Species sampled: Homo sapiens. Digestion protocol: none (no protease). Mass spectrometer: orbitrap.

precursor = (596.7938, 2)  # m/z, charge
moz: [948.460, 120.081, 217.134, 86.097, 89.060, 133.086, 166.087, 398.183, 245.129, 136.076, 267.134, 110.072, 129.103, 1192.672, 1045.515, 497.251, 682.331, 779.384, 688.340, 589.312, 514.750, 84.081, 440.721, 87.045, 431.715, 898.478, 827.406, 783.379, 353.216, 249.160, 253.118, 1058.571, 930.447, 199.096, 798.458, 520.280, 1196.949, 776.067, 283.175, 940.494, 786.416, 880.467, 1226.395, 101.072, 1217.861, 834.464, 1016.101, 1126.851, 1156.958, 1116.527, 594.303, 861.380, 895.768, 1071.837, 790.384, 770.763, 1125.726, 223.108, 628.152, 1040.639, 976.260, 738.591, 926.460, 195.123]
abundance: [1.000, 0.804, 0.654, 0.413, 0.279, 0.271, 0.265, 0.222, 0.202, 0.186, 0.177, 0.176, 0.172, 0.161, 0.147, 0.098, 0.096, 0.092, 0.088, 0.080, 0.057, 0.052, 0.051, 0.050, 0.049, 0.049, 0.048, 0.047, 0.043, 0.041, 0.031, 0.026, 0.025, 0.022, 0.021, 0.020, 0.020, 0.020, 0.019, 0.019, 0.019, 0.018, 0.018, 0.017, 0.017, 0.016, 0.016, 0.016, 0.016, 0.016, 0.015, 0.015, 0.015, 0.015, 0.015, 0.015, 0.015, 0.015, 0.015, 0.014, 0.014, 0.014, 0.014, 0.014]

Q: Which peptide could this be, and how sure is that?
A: FPPYHVGQTF 0.98

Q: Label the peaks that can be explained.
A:
- y1, 166.087
- y2, 267.134
- y6, 688.340
- y8, 948.460
- y9, 1045.515
- b2, 245.129
- b8, 926.460
- y8-H2O, 930.447
- y9-NH3(2+), 514.750
- a2, 217.134
- int PYH, 398.183
- int PYHV, 497.251
- int PPYHV, 594.303
- int PYHVGQ, 682.331
- imm Q, 101.072
- imm H, 110.072
- imm F, 120.081
- imm Y, 136.076